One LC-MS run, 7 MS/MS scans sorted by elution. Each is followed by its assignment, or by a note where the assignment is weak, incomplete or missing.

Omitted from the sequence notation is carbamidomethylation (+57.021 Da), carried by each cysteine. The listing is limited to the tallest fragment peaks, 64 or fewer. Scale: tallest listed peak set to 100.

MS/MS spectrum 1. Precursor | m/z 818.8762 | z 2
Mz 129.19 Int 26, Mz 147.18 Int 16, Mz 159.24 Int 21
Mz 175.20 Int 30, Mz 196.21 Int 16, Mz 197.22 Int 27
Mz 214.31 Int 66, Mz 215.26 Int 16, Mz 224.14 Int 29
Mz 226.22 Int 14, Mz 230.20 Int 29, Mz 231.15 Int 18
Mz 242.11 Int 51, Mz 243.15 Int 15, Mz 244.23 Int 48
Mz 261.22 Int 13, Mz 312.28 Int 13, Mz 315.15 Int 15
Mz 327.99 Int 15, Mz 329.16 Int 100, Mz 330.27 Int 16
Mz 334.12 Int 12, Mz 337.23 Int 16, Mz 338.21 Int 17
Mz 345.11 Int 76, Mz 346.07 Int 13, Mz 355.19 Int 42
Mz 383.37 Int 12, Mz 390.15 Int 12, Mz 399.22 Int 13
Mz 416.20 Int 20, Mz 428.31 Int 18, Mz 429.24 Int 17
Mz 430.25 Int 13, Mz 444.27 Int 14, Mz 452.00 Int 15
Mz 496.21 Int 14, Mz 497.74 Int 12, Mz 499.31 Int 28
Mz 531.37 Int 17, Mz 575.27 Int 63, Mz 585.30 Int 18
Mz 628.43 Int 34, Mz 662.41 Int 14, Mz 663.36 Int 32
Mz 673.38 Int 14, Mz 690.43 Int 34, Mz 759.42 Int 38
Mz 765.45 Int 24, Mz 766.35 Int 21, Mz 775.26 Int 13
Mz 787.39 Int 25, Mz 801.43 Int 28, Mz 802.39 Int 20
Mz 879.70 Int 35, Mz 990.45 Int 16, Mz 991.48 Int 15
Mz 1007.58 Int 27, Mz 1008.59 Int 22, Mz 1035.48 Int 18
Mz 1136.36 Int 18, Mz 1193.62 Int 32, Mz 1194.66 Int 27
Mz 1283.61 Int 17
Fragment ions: 175.20: y1; 329.16: y3; 428.31: y4; 499.31: y5; 628.43: y6; 765.45: y7; 383.37: y7^2; 879.70: y8; 1007.58: y9; 1193.62: y10; 230.20: b2; 345.11: b3; 444.27: b4; 312.28: y3-NH3; 416.20: a4; 159.24: W immonium; 1008.59: y9 13C; 1194.66: y10 13C
Plausible peptides:
#1 NN(deam)DVWQNHEAVPGR (50%)
#2 N(deam)NDVWQNHEAVPGR (50%)
Positional isomers that this scan does not fully resolve.
Protein: Golgi integral membrane protein 4 (GOLIM4, O00461)

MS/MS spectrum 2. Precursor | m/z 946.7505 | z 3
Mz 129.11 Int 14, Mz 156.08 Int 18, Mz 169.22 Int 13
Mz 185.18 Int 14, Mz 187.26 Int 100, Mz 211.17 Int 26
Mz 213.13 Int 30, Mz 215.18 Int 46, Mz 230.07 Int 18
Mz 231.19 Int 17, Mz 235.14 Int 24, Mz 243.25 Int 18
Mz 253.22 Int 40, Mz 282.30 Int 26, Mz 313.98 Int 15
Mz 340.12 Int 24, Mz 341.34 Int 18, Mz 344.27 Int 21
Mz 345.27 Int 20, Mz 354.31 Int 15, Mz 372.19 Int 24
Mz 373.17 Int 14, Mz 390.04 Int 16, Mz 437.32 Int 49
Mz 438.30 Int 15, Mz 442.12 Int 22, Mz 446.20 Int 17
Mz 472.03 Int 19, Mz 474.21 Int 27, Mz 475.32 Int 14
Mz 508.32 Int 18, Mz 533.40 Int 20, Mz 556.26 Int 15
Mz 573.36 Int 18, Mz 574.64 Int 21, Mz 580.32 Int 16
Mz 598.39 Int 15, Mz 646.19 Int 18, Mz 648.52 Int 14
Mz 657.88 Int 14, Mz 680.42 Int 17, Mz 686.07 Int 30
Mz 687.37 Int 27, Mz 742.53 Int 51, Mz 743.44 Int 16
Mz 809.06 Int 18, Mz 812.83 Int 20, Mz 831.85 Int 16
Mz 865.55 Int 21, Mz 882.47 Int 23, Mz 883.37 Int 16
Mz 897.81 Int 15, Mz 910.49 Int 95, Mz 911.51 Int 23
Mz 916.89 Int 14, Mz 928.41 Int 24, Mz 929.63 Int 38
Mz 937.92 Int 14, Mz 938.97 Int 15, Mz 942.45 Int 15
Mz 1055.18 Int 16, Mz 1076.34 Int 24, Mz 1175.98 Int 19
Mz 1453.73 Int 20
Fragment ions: 156.08: y1; 253.22: y2; 340.12: y3; 437.32: y4; 910.49: y9; 686.07: y19^3; 215.18: b2; 344.27: b3; 573.36: b5; 187.26: a2; 556.26: b5-NH3 or y5-H2O; 742.53: y7 or b13^2; 438.30: y4 13C; 911.51: y9 13C
Plausible peptides:
#1 TLETQPLAPDCCPSDQDPAPAHPSPH (90%)
PTMs: only the fixed ones | Bonds covered: 9 of 25 | Protein: Telomerase Cajal body protein 1 (WRAP53, Q9BUR4) | Cleavage: one end was not made by the enzyme

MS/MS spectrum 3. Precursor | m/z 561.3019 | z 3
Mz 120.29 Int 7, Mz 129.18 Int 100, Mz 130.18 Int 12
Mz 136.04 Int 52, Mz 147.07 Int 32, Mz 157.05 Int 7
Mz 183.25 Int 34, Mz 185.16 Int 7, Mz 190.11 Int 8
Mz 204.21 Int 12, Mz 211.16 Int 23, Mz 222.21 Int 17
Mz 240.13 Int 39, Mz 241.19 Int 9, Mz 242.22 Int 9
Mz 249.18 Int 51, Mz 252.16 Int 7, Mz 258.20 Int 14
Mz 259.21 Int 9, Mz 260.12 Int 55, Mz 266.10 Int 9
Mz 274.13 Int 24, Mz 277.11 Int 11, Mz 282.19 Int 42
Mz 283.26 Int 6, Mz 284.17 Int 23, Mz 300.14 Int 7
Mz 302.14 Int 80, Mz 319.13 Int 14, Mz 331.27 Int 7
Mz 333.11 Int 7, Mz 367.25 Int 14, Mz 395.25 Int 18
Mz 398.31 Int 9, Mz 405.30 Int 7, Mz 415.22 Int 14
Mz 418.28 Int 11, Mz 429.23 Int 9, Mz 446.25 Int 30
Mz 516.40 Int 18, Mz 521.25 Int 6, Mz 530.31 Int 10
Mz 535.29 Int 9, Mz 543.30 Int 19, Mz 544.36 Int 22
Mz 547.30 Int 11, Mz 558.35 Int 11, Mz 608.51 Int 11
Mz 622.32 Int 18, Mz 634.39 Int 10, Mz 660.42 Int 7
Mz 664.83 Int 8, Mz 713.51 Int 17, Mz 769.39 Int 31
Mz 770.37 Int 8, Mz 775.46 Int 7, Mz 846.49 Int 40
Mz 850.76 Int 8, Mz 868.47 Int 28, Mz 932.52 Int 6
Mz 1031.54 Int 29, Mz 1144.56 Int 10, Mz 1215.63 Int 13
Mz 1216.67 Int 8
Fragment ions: 147.07: y1; 190.11: y3^2; 331.27: y6^2; 1215.63: y11; 608.51: y11^2; 664.83: y12^2; 713.51: y13^2; 398.31: b8^2; 260.12: y2-H2O; 240.13: b3-NH3; 129.18: y1-H2O or b3^2; 1216.67: y11 13C
Plausible peptides:
#1 AANPLSLQPEGKPTMK (85%)
PTMs: none | Bonds covered: 7 of 15 | Protein: Pleckstrin homology domain-containing family H member 2 (PLEKHH2, Q8IVE3) | Cleavage: one end was not made by the enzyme

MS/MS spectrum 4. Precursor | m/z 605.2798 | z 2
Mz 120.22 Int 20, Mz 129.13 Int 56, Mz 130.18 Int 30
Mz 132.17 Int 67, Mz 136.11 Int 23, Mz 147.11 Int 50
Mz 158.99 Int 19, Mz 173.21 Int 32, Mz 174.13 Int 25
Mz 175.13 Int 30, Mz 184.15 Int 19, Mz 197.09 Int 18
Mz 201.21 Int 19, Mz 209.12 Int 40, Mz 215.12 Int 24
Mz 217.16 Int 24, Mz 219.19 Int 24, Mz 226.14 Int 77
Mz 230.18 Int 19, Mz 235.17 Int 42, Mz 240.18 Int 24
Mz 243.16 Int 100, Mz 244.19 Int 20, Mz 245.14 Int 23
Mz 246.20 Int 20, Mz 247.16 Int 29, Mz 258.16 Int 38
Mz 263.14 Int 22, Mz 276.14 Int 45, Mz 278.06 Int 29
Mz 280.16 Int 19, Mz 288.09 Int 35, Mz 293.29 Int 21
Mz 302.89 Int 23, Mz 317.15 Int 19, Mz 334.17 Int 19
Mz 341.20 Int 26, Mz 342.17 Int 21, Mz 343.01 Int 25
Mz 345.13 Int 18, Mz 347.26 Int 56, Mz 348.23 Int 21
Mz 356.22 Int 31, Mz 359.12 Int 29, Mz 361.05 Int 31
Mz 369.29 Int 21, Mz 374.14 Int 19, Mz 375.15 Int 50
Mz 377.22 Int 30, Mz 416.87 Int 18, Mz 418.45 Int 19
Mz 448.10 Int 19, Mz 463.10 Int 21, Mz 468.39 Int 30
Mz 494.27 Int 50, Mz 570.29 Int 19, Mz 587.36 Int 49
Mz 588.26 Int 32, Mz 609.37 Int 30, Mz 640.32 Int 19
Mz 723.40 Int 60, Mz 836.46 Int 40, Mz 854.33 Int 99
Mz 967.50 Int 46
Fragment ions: 147.11: y1; 276.14: y2; 347.26: y3; 494.27: y4; 609.37: y5; 723.40: y6; 854.33: y7; 967.50: y8; 243.16: b2; 356.22: b3; 129.13: y1-H2O; 226.14: b2-NH3; 215.12: a2; 120.22: F immonium
Plausible peptides:
#1 NQLMNDFAEK (99%)
PTMs: none | Bonds covered: 8 of 9 | Protein: DNA repair protein RAD50 (RAD50, Q92878) | Cleavage: one end was not made by the enzyme

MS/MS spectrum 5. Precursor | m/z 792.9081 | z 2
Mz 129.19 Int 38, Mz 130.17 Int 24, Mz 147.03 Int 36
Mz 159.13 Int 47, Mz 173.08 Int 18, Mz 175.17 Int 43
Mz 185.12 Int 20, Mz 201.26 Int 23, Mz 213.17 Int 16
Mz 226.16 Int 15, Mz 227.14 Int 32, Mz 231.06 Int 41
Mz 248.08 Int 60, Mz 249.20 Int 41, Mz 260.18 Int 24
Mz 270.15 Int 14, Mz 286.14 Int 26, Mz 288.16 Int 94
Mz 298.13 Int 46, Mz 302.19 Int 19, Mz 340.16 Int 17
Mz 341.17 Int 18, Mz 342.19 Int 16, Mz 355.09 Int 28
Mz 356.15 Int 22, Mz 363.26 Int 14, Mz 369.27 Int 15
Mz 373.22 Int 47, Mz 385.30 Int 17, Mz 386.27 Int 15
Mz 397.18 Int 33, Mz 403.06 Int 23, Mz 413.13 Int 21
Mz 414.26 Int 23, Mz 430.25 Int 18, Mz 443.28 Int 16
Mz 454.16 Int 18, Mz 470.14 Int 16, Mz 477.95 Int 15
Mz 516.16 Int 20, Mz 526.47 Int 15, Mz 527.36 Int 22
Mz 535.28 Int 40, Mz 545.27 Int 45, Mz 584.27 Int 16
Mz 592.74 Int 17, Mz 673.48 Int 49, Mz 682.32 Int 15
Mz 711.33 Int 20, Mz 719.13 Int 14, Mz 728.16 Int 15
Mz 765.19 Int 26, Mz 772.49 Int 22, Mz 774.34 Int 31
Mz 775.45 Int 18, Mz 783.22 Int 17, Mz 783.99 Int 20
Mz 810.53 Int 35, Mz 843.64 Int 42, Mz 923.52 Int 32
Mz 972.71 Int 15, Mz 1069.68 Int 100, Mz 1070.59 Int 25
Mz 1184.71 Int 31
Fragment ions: 147.03: y1; 545.27: y5; 673.48: y6; 772.49: y7; 843.64: y8; 972.71: y9; 1069.68: y10; 535.28: y10^2; 1184.71: y11; 173.08: b2; 288.16: b3; 516.16: b5; 129.19: y1-H2O; 527.36: y5-H2O; 270.15: b3-H2O; 373.22: a4; 260.18: a3 or y2; 783.99: p-H2O^2; 1070.59: y10 13C
Plausible peptides:
#1 GN(deam)DIDPEAVKGEVLK (98%)
PTMs: deamidation on N2 | Bonds covered: 10 of 14 | Protein: Hepatocyte growth factor receptor (MET, P08581)

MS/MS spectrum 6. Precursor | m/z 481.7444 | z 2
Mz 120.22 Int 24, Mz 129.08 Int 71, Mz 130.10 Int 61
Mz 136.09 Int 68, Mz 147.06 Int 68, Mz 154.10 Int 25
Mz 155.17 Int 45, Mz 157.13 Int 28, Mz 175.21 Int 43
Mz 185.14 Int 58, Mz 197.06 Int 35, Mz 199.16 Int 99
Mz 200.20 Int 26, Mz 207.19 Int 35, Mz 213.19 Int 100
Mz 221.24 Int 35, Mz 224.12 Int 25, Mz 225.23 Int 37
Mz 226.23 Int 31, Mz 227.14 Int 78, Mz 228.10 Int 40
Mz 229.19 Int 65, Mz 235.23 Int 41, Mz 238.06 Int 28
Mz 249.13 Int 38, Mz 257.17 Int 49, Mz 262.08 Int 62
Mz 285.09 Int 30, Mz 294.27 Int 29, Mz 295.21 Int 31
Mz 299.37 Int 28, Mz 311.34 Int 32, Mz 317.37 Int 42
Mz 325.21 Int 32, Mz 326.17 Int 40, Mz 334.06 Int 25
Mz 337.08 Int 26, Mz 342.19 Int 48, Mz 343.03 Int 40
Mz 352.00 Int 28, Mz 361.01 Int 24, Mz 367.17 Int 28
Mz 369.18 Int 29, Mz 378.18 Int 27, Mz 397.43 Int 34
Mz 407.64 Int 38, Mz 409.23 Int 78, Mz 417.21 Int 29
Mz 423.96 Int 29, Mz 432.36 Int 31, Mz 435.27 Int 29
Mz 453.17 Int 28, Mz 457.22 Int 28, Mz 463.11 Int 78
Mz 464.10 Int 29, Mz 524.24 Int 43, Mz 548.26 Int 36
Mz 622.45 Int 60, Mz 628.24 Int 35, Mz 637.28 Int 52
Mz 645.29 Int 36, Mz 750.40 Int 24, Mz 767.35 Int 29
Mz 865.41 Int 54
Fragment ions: 147.06: y1; 262.08: y2; 409.23: y3; 524.24: y4; 637.28: y5; 750.40: y6; 865.41: y7; 213.19: b2; 326.17: b3; 129.08: y1-H2O; 185.14: a2; 120.22: F immonium
Plausible peptides:
#1 PDLIDFDK (99%)
PTMs: none | Bonds covered: 7 of 7

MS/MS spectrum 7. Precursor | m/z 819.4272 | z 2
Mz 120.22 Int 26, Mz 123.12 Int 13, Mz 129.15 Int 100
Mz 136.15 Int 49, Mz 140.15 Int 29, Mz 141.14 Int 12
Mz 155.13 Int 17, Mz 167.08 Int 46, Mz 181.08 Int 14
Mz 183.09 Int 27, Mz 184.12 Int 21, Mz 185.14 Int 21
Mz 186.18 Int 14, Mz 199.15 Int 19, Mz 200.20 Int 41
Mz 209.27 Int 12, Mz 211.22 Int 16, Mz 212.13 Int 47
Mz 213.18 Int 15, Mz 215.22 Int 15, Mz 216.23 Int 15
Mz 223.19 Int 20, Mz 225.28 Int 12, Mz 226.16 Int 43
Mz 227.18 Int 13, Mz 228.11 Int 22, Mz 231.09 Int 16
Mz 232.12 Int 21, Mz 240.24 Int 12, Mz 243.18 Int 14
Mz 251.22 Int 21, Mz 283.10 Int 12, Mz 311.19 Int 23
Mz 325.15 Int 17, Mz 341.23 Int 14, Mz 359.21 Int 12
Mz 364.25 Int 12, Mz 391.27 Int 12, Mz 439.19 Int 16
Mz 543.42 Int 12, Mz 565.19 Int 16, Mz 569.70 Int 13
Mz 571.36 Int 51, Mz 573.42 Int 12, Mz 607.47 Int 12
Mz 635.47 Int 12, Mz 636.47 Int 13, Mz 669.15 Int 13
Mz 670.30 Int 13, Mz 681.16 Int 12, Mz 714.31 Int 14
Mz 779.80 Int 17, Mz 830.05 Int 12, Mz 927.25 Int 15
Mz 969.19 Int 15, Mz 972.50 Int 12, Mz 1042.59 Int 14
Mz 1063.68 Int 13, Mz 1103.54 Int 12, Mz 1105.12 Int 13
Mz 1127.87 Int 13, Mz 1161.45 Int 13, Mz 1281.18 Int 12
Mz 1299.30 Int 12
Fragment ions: none
Plausible peptides: none found

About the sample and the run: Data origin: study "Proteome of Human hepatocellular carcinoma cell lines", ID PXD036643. Organism: Homo sapiens. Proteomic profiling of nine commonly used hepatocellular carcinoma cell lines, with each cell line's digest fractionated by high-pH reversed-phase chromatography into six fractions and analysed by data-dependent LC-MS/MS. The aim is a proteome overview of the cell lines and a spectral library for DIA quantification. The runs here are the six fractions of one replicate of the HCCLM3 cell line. Cells lysed in T-PER with sonication, FASP trypsin digestion, high-pH reversed-phase tip fractionation into six fractions; nanoLC C18 80-min gradient on Orbitrap Fusion Lumos, DDA with HCD and ion-trap MS2. Experimental condition: run type: fraction series; strain: HCCLM3; material: cultured cells; health: hepatocellular carcinoma; medium: DMEM with 10% fetal bovine serum; extract: whole-cell lysate tryptic peptides, high-pH reversed-phase fractionated; fraction: 2. Peptides were produced with trypsin as the protease. How were the ions fragmented? By HCD. Expect fragment mass errors of up to 0.5 m/z.